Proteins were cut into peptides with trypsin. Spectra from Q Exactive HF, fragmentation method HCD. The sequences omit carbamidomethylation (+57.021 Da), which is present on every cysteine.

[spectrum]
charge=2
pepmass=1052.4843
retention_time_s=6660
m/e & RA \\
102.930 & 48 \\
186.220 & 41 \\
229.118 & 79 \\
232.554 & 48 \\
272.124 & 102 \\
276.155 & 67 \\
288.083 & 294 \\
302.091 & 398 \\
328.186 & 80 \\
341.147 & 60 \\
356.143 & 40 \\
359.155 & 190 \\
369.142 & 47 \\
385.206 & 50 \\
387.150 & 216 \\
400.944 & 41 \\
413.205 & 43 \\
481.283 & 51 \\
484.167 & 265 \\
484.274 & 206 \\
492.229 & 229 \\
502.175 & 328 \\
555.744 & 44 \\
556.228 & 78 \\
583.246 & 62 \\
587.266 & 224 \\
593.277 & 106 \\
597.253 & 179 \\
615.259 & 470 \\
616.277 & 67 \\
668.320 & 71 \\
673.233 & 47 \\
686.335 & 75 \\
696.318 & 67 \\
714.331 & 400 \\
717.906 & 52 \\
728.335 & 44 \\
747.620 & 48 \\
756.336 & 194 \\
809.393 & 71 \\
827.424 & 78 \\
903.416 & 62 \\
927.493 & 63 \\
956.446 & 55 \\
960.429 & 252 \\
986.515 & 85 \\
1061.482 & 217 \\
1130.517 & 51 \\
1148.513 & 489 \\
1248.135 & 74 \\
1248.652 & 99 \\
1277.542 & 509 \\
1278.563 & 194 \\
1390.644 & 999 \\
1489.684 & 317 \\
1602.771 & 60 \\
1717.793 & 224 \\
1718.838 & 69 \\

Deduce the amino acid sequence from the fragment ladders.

Precursor m/z 1052.4843 at 2+ works out to 2102.954 Da neutral mass.

y fragments, read from the C-terminus, starting with one water and one proton (19.018):
y2 276.155: +257.137 = a gap that fits E + K, or R + T (order open)
y4 492.229: +216.074 = a gap that fits D + T, or E + S (order open)
y5 593.277: +101.048 = T
y6 756.336: +163.059 = Y
y7 903.416: +147.080 = F
y8 960.429: +57.013 = G
y9 1061.482: +101.053 = T
y10 1148.513: +87.031 = S
y11 1277.542: +129.029 = E
y12 1390.644: +113.102 = L/I
From the last y ion to the intact peptide (MH+): 713.32 = an unassigned stretch

Series: b; read from: N-terminus; start: a proton (1.007):
b? 288.083: +287.076 = an unassigned stretch
b? 387.150: +99.067 = V
b? 502.175: +115.025 = D
b? 615.259: +113.084 = L/I
b? 714.331: +99.072 = V
b? 827.424: +113.093 = L/I

Combined: [gap 287.076]VDLVLESTGFYT[gap 216.074][gap 257.137]. These steps give only the mass of each gap. L = Leu or Ile.

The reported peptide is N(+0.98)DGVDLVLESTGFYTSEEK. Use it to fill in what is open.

- N(+0.98)DG: calculated 287.075, observed 287.076
- SE: calculated 216.075, observed 216.074
- EK: calculated 257.138, observed 257.137
Its calculated mass is 2102.953 Da, and the precursor gives 2102.954.

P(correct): 0.99
Annotation: 1390.644 y12, 1277.542 y11, 1148.513 y10, 615.259 b6, 714.331 b7, 502.175 b5, 1489.684 y13, 288.083 b3, 484.167 b5-H2O, 960.429 y8, 492.229 y4, 1717.793 y15, 587.266 a6, 1061.482 y9, 387.150 b4, 756.336 y6, 359.155 a4, 597.253 b6-H2O, 593.277 y5, 272.124 internal DGV, 328.186 internal VDL, 229.118 internal DL, 827.424 b8, 686.335 a7, 809.393 b8-H2O, 276.155 y2, 696.318 b7-H2O, 903.416 y7, 1602.771 y14, 956.446 b9, 1130.517 y10-H2O, 385.206 internal GVDL, 369.142 b4-H2O